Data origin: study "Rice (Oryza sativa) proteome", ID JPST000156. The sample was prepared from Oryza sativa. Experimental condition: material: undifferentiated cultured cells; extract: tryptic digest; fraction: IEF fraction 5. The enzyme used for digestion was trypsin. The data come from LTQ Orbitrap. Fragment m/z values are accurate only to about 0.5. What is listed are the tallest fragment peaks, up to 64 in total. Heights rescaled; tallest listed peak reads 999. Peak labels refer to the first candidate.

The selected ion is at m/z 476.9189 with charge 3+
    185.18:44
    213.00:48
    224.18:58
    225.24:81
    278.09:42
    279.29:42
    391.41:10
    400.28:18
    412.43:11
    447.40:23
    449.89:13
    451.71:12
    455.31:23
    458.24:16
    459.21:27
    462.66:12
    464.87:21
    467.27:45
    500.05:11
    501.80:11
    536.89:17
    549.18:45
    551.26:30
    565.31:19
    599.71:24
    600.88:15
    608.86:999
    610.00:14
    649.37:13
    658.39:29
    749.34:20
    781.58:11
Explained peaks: {"y11++": 608.86, "y12++": 658.39, "b2": 213.00, "b7-H2O": 749.34, "a2": 185.18}
Best match: LVSGSC(cam)YLPHPAK
How sure: very likely
Next best: none
PTMs: carbamidomethylation on C6
Chemical formula: C64H101N17O18S
Calculated monoisotopic mass: 1427.7231 Da
Mass error: +8.2 ppm
Explained intensity: 63%
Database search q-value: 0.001
Measured neutral mass: 1427.735 Da